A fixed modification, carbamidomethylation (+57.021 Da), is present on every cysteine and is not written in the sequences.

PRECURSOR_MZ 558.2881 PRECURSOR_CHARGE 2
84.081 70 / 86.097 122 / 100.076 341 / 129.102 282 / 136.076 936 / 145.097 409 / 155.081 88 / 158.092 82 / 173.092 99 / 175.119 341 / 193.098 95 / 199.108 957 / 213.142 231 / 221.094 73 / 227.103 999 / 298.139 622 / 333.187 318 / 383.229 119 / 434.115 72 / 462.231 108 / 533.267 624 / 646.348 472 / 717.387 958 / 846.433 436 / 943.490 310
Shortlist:
- ATPEALAESAR | 0.99
Theoretical neutral mass: 1114.5619 Da | Precursor mass error: -0.2 ppm | Share of listed intensity explained: 76%
What each peak is: 86.097: immonium L/I, 145.097: a2, 155.081: b2-H2O, 158.092: y1-NH3, 173.092: b2, 175.119: y1, 199.108: int TP, 227.103: int PE, 298.139: int PEA, 333.187: y3, 462.231: y4, 533.267: y5, 646.348: y6, 717.387: y7, 846.433: y8, 943.490: y9

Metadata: The sample analysed here came from Microbacterium sp. LEw-1055. Conditions of this sample: strain: Viu22. Digest: trypsin. Which instrument? Q Exactive HF.